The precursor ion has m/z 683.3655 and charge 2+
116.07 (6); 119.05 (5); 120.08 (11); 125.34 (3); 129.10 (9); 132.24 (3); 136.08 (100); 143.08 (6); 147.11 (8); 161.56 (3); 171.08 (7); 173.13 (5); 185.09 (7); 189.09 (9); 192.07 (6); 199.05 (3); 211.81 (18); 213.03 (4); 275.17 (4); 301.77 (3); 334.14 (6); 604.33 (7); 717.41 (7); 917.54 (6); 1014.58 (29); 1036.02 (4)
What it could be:
1) STYPSLLSLEGAK (99%)
Share of listed intensity explained: 71%
Bond coverage: 7 of 12
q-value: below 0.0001
Ions assigned: y1-H2O at 129.10 | imm(Y) at 136.08 | y1 at 147.11 | b2-H2O at 171.08 | int PS at 185.09 | b2 at 189.09 | y3 at 275.17 | b3-H2O at 334.14 | y6 at 604.33 | y7 at 717.41 | y9 at 917.54 | y10 at 1014.58

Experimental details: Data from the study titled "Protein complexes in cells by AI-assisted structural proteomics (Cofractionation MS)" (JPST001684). The analysed material came from Bacillus subtilis subsp. subtilis str. 168. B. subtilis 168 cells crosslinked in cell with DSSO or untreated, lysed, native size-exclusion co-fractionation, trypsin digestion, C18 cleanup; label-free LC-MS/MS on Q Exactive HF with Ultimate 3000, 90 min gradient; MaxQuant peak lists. Recorded for this sample: strain: 168. The proteins had been digested by trypsin.